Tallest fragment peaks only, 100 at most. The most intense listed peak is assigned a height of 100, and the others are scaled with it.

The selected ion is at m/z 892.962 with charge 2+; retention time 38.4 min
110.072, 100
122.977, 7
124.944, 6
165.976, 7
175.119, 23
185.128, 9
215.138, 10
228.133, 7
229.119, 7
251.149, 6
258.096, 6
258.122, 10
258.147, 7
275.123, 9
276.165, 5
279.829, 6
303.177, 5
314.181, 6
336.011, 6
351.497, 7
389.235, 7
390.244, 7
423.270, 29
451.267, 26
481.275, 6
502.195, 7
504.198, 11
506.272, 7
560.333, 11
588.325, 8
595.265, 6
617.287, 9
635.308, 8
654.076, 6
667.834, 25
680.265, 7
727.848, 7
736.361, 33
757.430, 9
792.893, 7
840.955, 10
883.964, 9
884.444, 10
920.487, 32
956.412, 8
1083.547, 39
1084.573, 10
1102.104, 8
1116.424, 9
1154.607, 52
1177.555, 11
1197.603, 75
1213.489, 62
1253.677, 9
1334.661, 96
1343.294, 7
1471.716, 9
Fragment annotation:
ion	m/z
H immonium	110.072
y1	175.119
internal-TI	215.138
internal-NI	228.133
internal-IH	251.149
internal-HH	275.123
y2	303.177
a4	423.270
b4	451.267
a5	560.333
b5	588.325
y10^2	667.834
y11-NH3^2	727.848
y11^2	736.361
y6	757.430
prec-H2O^2	883.964
prec-NH3^2	884.444
y7	920.487
y8	1083.547
y9	1197.603
y10	1334.661
y11	1471.716
Proposed peptides:
1. VTIHHNYYQNIVQR (confident)
Share of listed intensity explained: 61%
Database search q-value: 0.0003
Residues the ladder does not order: V1-I3, Q9-V12

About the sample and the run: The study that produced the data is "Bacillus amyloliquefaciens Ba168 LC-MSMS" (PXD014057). Sample origin: Bacillus amyloliquefaciens. Sample conditions: strain: Ba168 (CGMCC 6462); material: culture supernatant proteins; medium: inorganic nitrogen medium (glucose, ammonium sulfate); time: 72 h; extract: ammonium sulfate precipitate, tryptic digest. The protease here was trypsin. Mass spectrometer: Q Exactive.